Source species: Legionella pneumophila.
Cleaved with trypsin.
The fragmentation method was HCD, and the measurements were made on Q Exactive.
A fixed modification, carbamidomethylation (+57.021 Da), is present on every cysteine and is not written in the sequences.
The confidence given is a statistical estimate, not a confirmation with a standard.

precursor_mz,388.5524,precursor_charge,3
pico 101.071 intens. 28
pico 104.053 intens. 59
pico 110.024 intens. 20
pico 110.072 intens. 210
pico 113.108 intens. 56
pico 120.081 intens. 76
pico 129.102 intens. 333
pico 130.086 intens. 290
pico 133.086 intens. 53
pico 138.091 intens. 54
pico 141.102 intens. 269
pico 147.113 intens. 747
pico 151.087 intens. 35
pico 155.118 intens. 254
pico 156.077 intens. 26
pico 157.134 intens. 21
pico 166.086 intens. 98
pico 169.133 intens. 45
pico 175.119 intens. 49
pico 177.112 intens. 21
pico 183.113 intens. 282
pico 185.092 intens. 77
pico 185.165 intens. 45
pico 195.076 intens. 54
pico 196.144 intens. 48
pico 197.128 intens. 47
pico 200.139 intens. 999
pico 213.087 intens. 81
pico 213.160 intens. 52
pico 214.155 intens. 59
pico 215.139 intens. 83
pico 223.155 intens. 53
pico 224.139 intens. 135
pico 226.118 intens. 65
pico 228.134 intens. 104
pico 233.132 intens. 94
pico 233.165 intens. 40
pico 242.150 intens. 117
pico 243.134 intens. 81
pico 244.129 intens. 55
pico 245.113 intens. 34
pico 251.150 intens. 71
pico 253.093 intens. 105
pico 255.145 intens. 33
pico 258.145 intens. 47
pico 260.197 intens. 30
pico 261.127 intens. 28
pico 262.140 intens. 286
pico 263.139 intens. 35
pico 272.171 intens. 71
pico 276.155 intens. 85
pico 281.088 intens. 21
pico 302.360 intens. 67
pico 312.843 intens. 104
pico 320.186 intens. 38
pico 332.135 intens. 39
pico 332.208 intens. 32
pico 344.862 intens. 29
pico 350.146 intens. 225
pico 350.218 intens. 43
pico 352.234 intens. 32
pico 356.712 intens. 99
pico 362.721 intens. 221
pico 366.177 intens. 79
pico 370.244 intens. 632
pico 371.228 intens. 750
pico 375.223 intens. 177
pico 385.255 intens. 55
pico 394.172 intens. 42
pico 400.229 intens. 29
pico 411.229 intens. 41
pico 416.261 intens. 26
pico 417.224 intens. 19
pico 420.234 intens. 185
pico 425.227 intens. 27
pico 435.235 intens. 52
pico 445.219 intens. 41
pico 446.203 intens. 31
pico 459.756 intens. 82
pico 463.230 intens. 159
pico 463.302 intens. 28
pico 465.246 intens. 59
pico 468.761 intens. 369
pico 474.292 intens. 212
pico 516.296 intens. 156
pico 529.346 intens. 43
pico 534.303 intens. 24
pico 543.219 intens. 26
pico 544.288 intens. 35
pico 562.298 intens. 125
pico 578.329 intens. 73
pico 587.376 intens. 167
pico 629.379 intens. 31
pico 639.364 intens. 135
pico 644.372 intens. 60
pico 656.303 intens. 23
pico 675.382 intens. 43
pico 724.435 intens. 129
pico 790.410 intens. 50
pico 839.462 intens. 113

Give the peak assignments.
m/z 147.113: y_1
m/z 262.140: y_2
m/z 375.223: y_3
m/z 474.292: y_4
m/z 587.376: y_5
m/z 724.435: y_6
m/z 362.721: y_6++
m/z 839.462: y_7
m/z 420.234: y_7++
m/z 468.761: y_8++
m/z 312.843: y_8+++
m/z 228.134: b_2
m/z 129.102: y_1-H2O
m/z 130.086: y_1-NH3
m/z 244.129: y_2-H2O
m/z 245.113: y_2-NH3
m/z 411.229: y_7-H2O++
m/z 459.756: y_8-H2O++
m/z 516.296: y_9-H2O++
m/z 200.139: a_2
m/z 185.092: int. PD-CO
m/z 185.165: int. IV-CO
m/z 213.087: int. PD
m/z 213.160: int. IV
m/z 223.155: int. HI-CO
m/z 251.150: int. HI
m/z 253.093: int. DH
m/z 350.146: int. PDH
m/z 350.218: int. HIV
m/z 366.177: int. DHI
m/z 463.230: int. LPDH
m/z 463.302: int. HIVI
m/z 465.246: int. DHIV
m/z 562.298: int. PDHIV
m/z 675.382: int. PDHIVI
m/z 110.072: Imm-H

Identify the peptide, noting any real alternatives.
NLPDHIVIDK
Reliability: 99%
Other candidates: n/a